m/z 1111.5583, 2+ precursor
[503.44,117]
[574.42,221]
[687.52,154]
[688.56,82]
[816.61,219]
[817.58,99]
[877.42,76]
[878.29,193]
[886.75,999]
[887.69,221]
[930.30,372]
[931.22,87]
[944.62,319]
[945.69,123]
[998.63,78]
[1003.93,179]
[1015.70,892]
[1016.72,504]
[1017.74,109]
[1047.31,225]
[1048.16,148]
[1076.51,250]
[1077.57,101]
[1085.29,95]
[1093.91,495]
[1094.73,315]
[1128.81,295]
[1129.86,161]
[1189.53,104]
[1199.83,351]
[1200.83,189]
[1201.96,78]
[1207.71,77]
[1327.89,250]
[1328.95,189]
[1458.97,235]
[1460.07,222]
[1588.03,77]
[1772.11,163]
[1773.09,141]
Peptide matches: {"ESFSPSEMQAIAQELASLRK": 0.99}
Modifications: none
Calculated monoisotopic mass: 2221.1049 Da
Error: -1.3 ppm
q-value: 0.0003
Source protein: UPF0435 protein YfkK (yfkK, O35019)
Position in protein: 52-71
Taxon: Bacillus subtilis
Measured neutral mass: 2221.102 Da
What each peak is:
[503.44,117] (y(4))
[574.42,221] (y(5))
[687.52,154] (y(6))
[688.56,82] (y(6) 13C)
[816.61,219] (y(7))
[817.58,99] (y(7) 13C)
[877.42,76] (b(8)-H2O)
[878.29,193] (n/a)
[886.75,999] (y(16) 2+)
[887.69,221] (n/a)
[930.30,372] (y(17) 2+)
[931.22,87] (n/a)
[944.62,319] (y(8))
[945.69,123] (y(8) 13C)
[998.63,78] (y(9)-NH3)
[1003.93,179] (y(18) 2+)
[1015.70,892] (y(9))
[1016.72,504] (y(9) 13C)
[1017.74,109] (n/a)
[1047.31,225] (y(19) 2+)
[1048.16,148] (n/a)
[1076.51,250] (b(10)-H2O)
[1077.57,101] (n/a)
[1085.29,95] (n/a)
[1093.91,495] (n/a)
[1094.73,315] (n/a)
[1128.81,295] (y(10))
[1129.86,161] (y(10) 13C)
[1189.53,104] (n/a)
[1199.83,351] (y(11))
[1200.83,189] (y(11) 13C)
[1201.96,78] (n/a)
[1207.71,77] (b(11))
[1327.89,250] (y(12))
[1328.95,189] (y(12) 13C)
[1458.97,235] (y(13))
[1460.07,222] (y(13) 13C)
[1588.03,77] (y(14))
[1772.11,163] (y(16))
[1773.09,141] (y(16) 13C)

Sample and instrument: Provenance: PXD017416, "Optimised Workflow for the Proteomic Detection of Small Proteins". The analysed material came from Bacillus subtilis subsp. subtilis str. 168. Sample conditions: strain: 168 trp+; material: cells (intracellular proteins); extract: Lys-C digest; method: LTQ Orbitrap Elite, CID. Fragmentation was done with CID. Fragment m/z values are accurate only to about 0.5.